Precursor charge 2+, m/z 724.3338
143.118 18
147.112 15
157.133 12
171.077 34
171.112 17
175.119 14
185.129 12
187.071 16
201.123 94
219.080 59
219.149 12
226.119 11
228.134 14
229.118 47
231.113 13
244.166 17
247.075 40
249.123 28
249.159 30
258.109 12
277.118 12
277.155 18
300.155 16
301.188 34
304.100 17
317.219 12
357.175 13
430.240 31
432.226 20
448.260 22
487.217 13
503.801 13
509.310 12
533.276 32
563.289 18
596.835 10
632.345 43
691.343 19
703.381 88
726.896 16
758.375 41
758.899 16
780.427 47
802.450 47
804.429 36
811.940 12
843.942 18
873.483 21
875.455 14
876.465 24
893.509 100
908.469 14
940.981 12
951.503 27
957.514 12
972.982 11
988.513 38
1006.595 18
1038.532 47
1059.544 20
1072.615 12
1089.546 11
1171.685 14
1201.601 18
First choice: DMYSFLQDMGLK
Reliability: high, 99%
Mods: none; Monoisotopic mass: 1446.6523 Da; Explained intensity: 19%; Backbone bonds with an ion: 9 of 11; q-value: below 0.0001
What each peak is:
a2 219.080
y9 1038.532
b2 247.075
y7 804.429
y8 951.503
y4 448.260
y6 691.343
y5 563.289
y10 1201.601
y1 147.112
y3 317.219

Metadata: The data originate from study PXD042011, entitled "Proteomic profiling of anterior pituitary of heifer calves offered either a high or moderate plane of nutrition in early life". The specimen is from Bos taurus. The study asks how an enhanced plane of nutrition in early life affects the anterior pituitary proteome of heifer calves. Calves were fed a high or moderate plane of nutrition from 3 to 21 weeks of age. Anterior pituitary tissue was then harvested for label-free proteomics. Proteins were digested with trypsin. Instrument: Q Exactive HF (fragmentation by HCD).